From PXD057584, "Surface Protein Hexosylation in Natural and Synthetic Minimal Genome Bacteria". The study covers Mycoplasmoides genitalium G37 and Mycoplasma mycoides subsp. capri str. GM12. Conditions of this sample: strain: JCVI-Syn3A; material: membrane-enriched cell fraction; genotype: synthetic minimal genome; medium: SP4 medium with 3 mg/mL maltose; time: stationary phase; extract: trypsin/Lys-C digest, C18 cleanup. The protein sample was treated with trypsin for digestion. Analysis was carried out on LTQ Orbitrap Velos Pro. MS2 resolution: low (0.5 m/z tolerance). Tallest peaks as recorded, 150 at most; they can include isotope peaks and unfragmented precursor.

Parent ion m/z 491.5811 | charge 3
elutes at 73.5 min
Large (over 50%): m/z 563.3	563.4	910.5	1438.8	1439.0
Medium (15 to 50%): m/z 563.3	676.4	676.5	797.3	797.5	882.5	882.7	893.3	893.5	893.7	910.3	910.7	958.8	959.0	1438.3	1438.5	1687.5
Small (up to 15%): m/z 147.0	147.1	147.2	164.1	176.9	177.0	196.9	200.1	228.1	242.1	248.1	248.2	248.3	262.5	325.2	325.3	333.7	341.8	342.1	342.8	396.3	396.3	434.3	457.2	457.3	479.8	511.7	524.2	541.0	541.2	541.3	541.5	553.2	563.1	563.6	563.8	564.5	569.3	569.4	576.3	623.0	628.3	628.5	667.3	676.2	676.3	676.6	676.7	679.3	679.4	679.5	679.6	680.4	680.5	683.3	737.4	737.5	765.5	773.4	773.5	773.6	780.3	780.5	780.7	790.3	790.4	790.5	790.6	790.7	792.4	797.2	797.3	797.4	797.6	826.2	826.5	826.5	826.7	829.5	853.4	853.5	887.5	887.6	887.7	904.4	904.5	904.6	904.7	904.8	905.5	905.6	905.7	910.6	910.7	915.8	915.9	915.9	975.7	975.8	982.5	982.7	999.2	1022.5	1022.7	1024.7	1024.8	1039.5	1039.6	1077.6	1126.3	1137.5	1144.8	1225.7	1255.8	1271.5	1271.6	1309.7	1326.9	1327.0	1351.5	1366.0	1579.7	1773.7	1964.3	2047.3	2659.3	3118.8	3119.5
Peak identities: 248.2 y2, 434.3 y3, 563.3 y4, 676.5 y5, 790.5 y6, 904.5 y7, 569.3 b5, 683.3 b6, 797.3 b7, 910.5 b8, 1039.6 b9, 1225.7 b10, 1326.9 b11, 773.5 y6-NH3, 887.5 y7-NH3, 780.3 b7-NH3, 1022.5 b9-NH3, 1309.7 b11-NH3, 541.3 a5, 882.5 a8
Leading candidate: GHFNINNLEWTK
Confidence: 0.99
Modifications: none
Molecular formula: C67H97N19O19
Error: +0.4 ppm
Matched intensity: 22%
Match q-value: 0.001
Source protein: Fructose-1,6-bisphosphate aldolase, class II (fba, A0AAE2JTJ6)
Location: 27-38
Measured neutral mass: 1471.721 Da
Termini: one end was not made by the enzyme
Residues the ladder does not order: G1-I5